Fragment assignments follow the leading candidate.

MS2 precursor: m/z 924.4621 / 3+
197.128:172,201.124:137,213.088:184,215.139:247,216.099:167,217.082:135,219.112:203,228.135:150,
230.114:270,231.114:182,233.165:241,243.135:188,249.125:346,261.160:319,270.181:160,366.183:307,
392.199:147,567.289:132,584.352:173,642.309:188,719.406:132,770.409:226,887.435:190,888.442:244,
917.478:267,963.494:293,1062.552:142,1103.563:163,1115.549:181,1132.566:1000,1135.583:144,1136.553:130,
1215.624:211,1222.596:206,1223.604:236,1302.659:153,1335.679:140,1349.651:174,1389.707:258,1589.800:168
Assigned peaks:
- b2, 219.112
- b3, 366.183
- y5, 584.352
- y7, 770.409
- y8, 917.478
- y11, 1215.624
Matches:
* FAFVFPGQGSQSVGM(ox)LNAFADNPVVR: 60%
Observed mass: 2770.364 Da

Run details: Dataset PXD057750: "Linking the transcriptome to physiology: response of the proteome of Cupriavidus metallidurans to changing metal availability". Sample origin: Cupriavidus metallidurans CH34. Ultrasonication, ultracentrifugation into soluble and membrane fractions, SP3 digestion with trypsin/Lys-C, C18 cleanup; 180 min nanoLC gradient, Orbitrap Exploris 480 with FAIMS, label-free. Digestion: trypsin. Run on Orbitrap Exploris 480, fragmented with HCD.